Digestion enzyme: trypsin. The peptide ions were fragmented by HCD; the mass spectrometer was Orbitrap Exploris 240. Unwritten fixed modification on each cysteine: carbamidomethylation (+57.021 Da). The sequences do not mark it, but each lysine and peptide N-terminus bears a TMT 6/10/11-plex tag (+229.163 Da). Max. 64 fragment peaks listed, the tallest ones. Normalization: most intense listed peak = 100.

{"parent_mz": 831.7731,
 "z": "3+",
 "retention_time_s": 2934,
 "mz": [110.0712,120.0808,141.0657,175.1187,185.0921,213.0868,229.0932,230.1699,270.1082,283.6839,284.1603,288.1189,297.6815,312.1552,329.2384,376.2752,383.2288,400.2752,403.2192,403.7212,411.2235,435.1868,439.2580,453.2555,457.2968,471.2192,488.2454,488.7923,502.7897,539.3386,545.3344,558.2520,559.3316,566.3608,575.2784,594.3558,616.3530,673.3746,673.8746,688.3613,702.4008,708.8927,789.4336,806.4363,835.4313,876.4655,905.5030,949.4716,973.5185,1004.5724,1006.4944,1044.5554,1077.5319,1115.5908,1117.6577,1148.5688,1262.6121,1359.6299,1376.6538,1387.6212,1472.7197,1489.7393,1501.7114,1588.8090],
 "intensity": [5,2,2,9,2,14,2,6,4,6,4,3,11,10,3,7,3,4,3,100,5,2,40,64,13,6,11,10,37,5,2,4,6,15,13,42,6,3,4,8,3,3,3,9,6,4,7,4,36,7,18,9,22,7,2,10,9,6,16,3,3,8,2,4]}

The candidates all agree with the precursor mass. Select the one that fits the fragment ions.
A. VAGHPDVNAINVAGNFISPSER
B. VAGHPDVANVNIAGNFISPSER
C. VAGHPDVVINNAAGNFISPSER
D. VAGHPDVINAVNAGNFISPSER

C, VAGHPDVVINNAAGNFISPSER. Compare the matched b and y ions: 19 for A, 19 for B, 29 for C and 19 for D.

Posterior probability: 99%
Interpreted peaks: 175.1187 (y1), 488.2454 (y4), 575.2784 (y5), 688.3613 (y6), 835.4313 (y7), 949.4716 (y8), 1006.4944 (y9), 1077.5319 (y10), 1148.5688 (y11), 1262.6121 (y12), 1376.6538 (y13), 1489.7393 (y14), 1588.8090 (y15), 329.2384 (b1), 400.2752 (b2), 457.2968 (b3), 594.3558 (b4), 297.6815 (b4²⁺), 806.4363 (b6), 403.7212 (b6²⁺), 905.5030 (b7), 453.2555 (b7²⁺), 1004.5724 (b8), 502.7897 (b8²⁺), 1117.6577 (b9), 559.3316 (b9²⁺), 616.3530 (b10²⁺), 673.3746 (b11²⁺), 708.8927 (b12²⁺), 471.2192 (y4-NH3), 558.2520 (y5-NH3), 1359.6299 (y13-NH3), 1472.7197 (y14-NH3), 566.3608 (a4), 185.0921 (int. SP), 213.0868 (int. PD), 229.0932 (int. NN), 312.1552 (int. PDV), 411.2235 (int. PDVV), 110.0712 (immonium H), 120.0808 (immonium F), 230.1699 (intact tag), 673.8746 (b11²⁺ 13C)